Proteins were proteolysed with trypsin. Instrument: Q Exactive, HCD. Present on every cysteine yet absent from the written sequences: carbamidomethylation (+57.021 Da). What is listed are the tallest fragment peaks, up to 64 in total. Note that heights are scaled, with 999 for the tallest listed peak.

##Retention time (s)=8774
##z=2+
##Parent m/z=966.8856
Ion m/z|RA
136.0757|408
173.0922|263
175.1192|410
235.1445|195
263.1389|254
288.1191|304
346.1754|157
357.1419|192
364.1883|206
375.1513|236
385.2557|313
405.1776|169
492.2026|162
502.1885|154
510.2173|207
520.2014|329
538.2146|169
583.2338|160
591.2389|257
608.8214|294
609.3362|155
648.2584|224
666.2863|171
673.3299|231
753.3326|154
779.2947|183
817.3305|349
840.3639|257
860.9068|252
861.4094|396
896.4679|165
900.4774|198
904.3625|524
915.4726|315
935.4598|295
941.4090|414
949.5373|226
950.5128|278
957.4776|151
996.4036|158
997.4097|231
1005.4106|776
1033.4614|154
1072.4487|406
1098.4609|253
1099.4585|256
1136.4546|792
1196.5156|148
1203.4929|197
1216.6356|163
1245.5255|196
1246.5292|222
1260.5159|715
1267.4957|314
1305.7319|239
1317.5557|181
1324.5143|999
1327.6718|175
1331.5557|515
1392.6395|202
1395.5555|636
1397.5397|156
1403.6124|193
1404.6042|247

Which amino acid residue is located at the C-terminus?
R, that is, arginine.

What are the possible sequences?
TADSYAGMMTSSFNM[Oxidation]M[Oxidation]R - 0.99

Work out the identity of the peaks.
175.1192 is y1 +R, 583.2338 is y4 +NM[Oxidation]M[Oxidation], 817.3305 is y6 +SF, 904.3625 is y7 +S, 1005.4106 is y8 +T, 1136.4546 is y9 +M, 1267.4957 is y10 +M, 1324.5143 is y11 +G, 1395.5555 is y12 +A, 173.0922 is b2 +TA, 288.1191 is b3 +D, 375.1513 is b4 +S, 538.2146 is b5 +Y, 753.3326 is y6-CH4SO, 840.3639 is y7-CH4SO, 941.4090 is y8-CH4SO, 1072.4487 is y9-CH4SO, 1203.4929 is y10-CH4SO, 1260.5159 is y11-CH4SO, 1331.5557 is y12-CH4SO, 357.1419 is b4-H2O, 520.2014 is b5-H2O, 591.2389 is b6-H2O, 648.2584 is b7-H2O, 510.2173 is a5, 136.0757 is immonium Y

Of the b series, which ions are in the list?
b2, b3, b4 and b5.

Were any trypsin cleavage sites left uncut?
No.